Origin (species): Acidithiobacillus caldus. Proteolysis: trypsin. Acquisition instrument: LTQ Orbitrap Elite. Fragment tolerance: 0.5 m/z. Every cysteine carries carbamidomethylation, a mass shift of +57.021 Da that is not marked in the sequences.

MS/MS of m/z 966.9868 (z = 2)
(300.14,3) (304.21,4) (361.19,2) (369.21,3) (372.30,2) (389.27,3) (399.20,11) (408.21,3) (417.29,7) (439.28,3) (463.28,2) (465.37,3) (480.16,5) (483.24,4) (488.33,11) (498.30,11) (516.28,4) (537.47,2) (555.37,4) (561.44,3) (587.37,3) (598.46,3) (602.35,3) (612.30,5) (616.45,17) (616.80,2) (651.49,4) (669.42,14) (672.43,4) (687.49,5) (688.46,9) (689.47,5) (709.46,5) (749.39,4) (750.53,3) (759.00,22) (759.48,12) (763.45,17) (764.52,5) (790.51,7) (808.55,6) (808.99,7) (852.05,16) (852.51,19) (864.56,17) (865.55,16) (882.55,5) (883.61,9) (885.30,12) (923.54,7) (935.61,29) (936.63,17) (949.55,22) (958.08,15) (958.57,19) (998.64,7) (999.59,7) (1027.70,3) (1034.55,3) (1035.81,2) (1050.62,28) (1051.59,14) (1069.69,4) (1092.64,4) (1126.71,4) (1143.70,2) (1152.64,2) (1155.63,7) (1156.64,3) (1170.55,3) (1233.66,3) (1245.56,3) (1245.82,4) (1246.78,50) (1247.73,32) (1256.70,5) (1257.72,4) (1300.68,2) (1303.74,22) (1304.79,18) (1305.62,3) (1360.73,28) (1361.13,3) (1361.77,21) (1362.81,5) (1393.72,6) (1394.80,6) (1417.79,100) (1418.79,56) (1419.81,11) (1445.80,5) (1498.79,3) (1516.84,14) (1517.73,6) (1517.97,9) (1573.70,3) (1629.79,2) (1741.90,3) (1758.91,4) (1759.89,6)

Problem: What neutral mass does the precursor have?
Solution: 1931.959 Da, calculated as (m/z − 1.00728) × 2.

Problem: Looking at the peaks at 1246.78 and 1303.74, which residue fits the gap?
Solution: Observed difference: 56.96. Matching residue: glycine (G). Residue mass: 57.02.

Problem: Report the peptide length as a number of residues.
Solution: 19 amino acid residues.

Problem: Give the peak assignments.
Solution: 1417.79 -> y14, 1418.79 -> y14 iso1, 1246.78 -> y11, 1247.73 -> y11 iso1, 935.61 -> y8, 1360.73 -> y13, 1050.62 -> y9, 1303.74 -> y12, 759.00 -> y15(2+), 1304.79 -> y12 iso1, 936.63 -> y8 iso1, 763.45 -> y6, 864.56 -> y7, 616.45 -> y5, 852.05 -> y17(2+), 958.08 -> parent-H2O(2+), 1516.84 -> y15 or b16, 669.42 -> b8-H2O, 488.33 -> y4, 498.30 -> b5-H2O, 399.20 -> b4-H2O, 883.61 -> b10, 998.64 -> b11, 808.55 -> y16(2+), 1445.80 -> b15, 709.46 -> y14(2+), 612.30 -> b7-H2O, 687.49 -> b8, 764.52 -> y6 iso1, 304.21 -> y2, 1069.69 -> b12, 516.28 -> b5, 1758.91 -> b18, 555.37 -> b6-H2O, 300.14 -> b3-H2O, 1170.55 -> b13, 598.46 -> y5-H2O, 389.27 -> a4, 1741.90 -> b18-NH3, 602.35 -> a7, 1629.79 -> b17, 1152.64 -> b13-H2O

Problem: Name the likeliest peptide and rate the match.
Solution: TESVVGGGPVDATFQAIER
Est. probability: 0.99

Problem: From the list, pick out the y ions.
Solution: y2, y4, y5, y6, y7, y8, y9, y11, y12, y13, y14, y15, y16 and y17.

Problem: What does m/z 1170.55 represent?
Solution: Assignment for m/z 1170.55: b13, i.e. the first 13 residues (TESVVGGGPVDAT), charge 1+.

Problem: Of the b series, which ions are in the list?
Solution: b5, b8, b10, b11, b12, b13, b15, b17 and b18.